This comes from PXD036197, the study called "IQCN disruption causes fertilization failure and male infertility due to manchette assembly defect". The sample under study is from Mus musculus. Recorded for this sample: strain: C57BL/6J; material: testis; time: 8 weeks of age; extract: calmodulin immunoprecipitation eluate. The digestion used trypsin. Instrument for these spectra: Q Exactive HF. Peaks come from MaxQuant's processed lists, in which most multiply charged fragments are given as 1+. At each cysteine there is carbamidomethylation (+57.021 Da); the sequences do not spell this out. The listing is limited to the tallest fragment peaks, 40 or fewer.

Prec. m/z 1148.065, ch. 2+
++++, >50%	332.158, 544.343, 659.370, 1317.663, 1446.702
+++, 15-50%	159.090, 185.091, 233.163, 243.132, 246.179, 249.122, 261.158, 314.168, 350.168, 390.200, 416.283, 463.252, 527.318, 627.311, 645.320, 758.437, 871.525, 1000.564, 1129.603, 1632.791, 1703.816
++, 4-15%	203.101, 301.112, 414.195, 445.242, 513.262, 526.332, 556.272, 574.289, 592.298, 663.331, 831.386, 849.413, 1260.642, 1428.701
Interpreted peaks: y2 (246.179); y4 (416.283); y5 (544.343); y6 (659.370); y7 (758.437); y8 (871.525); y9 (1000.564); y10 (1129.603); y11 (1260.642); y12 (1317.663); y13 (1446.702); y14 (1632.791); y15 (1703.816); b2 (203.101); b3 (350.168); b4 (463.252); b5 (592.298); b6 (663.331); b7 (849.413); y5-NH3 (527.318); y13-H2O (1428.701); b2-H2O (185.091); b3-H2O (332.158); b4-H2O (445.242); b5-H2O (574.289); b6-H2O (645.320); b7-H2O (831.386); internal FL-CO (233.163); internal LE (243.132); internal TF (249.122); internal FL (261.158); internal DQG (301.112); internal LEA (314.168); internal FLE (390.200); internal DQGL (414.195); imm. W (159.090)
Interpretation: TTFLEAWEGMEELVDQGLVK - 99%
Cleavages seen: 16 of 19 | Taxon: Mus musculus | Neutral mass: 2294.115 Da